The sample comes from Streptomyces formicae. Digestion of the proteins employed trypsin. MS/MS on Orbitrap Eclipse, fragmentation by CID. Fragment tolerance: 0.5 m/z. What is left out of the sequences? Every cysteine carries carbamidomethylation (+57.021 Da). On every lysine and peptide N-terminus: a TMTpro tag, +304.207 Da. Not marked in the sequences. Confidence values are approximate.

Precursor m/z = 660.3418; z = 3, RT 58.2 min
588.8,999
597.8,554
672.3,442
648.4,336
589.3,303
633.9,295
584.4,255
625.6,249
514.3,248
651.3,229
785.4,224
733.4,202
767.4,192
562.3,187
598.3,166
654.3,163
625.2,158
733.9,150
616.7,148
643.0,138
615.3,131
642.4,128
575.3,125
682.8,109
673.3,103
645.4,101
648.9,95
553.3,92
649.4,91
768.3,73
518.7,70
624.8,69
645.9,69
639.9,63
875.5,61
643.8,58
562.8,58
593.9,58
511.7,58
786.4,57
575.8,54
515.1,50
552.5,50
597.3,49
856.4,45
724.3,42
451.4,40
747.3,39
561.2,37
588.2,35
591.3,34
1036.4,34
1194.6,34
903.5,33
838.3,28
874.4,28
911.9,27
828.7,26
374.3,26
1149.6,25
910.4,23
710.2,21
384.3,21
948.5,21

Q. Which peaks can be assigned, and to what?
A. 514.3 y5+; 615.3 y6+ +T; 672.3 y7+ +G; 785.4 y8+ +I; 856.4 y9+ +A; 616.7 y12++ +QM[+15.9949]T; 561.2 b4+; 747.3 b5+ +W; 875.5 b6+ +Q; 562.3 b8++ +M[+15.9949]T; 1194.6 b9+ +A; 597.8 b9++; 682.8 b11++ +IG; 733.4 b12++ +T; 597.3 y6-H2O+; 767.4 y8-H2O+; 588.8 b9-H2O++; 645.4 b10-H2O++; 553.3 y11++ or b8-H2O++; 515.1 y5+ M+1; 673.3 y7+ M+1; 768.3 y8-H2O+ M+1; 786.4 y8+ M+1

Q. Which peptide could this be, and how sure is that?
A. {"AGAGWQM[+15.9949]TAIGTPANGR": "99%"}

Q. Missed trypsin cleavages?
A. No, none.

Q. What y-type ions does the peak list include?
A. y5, y6, y7, y8, y9 and y12.

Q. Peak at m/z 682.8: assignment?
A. m/z 682.8 is labelled b11++, which refers to the first 11 residues (AGAGWQMTAIG), charge 2+.

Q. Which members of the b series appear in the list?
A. b4, b5, b6, b8, b9, b11 and b12.